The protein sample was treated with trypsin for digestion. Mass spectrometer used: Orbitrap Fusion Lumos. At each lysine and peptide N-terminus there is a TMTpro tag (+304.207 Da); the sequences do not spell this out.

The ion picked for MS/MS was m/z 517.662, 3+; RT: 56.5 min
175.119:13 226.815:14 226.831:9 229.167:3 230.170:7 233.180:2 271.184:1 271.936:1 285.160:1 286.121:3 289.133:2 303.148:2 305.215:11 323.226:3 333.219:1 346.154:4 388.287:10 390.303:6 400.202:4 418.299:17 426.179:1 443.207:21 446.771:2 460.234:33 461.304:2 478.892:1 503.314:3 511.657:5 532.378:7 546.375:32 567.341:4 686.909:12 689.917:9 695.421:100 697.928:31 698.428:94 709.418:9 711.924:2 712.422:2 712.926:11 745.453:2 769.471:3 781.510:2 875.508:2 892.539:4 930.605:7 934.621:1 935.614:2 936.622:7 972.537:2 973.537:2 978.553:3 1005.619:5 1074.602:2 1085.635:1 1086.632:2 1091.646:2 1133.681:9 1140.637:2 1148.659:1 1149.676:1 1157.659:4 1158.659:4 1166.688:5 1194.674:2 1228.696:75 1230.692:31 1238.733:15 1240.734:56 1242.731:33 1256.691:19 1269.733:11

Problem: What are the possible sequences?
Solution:
#1 LQLKPGMR | secure

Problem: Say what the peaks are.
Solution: y1 175.119; y2-NH3 289.133; tag ion 305.215; y3-NH3 346.154; a1 390.303; b1 418.299; y4-NH3 443.207; y5 2+ 446.771; y4 460.234; y6 2+ 503.314; parent-H2O 3+ 511.657; b4 2+ 546.375; y7 2+ 567.341; y5-NH3 875.508; y5 892.539; y6 1005.619; y7 1133.681

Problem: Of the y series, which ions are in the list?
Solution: y1, y4, y5, y6 and y7.

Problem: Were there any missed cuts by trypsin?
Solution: No, none.

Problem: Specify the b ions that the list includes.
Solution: b1 and b4.